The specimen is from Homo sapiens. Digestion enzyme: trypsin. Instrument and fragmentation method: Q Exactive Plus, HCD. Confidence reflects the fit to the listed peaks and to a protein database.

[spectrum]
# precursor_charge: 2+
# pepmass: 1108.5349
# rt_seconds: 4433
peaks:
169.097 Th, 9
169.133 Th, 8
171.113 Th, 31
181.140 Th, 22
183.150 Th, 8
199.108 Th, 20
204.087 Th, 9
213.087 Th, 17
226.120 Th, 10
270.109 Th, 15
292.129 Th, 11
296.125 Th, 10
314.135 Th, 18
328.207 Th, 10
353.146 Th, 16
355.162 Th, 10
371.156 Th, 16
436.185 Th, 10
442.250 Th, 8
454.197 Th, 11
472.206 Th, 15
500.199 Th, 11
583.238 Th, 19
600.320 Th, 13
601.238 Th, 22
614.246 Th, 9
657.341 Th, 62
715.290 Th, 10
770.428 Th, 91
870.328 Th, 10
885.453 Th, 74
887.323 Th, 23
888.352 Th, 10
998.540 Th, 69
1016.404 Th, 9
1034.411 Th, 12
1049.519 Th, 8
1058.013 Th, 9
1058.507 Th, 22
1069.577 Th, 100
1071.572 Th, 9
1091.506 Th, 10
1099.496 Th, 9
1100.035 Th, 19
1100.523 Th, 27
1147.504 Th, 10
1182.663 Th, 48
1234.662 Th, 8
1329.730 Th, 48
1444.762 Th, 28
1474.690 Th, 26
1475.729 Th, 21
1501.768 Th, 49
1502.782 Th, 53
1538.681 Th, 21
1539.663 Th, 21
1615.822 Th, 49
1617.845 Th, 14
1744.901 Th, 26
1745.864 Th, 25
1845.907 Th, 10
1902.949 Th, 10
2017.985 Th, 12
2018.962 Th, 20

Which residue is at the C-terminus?
Arginine (R)

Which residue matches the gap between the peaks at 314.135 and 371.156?
The peaks are 57.021 apart, matching glycine (G) with residue mass 57.021.

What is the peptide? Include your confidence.
TPDGTENGDFLALDLGGTNFR[Label:13C(6)]
ID confidence: 99%
Other possibilities: none close

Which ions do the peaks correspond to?
181.140 -> y1+ | 328.207 -> y2+ | 442.250 -> y3+ | 600.320 -> y5+ | 657.341 -> y6+ | 770.428 -> y7+ | 885.453 -> y8+ | 998.540 -> y9+ | 1069.577 -> y10+ | 1182.663 -> y11+ | 1329.730 -> y12+ | 1444.762 -> y13+ | 1501.768 -> y14+ | 1615.822 -> y15+ | 1845.907 -> y17+ | 1902.949 -> y18+ | 2017.985 -> y19+ | 1058.013 -> y20++ | 199.108 -> b2+ | 314.135 -> b3+ | 371.156 -> b4+ | 472.206 -> b5+ | 715.290 -> b7+ | 1034.411 -> b10+ | 1147.504 -> b11+ | 296.125 -> b3-H2O+ | 353.146 -> b4-H2O+ | 454.197 -> b5-H2O+ | 583.238 -> b6-H2O+ | 1016.404 -> b10-H2O+ | 171.113 -> a2+ | 1100.035 -> prec-NH3++ | 213.087 -> int(PD) | 270.109 -> int(PDG) | 500.199 -> int(PDGTE) | 614.246 -> int(PDGTEN) | 1058.507 -> y20++ 13C | 1502.782 -> y14+ 13C

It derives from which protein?
Hexokinase-1 (HK1, P19367), residues 519 to 539.

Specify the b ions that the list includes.
b2, b3, b4, b5, b7, b10 and b11.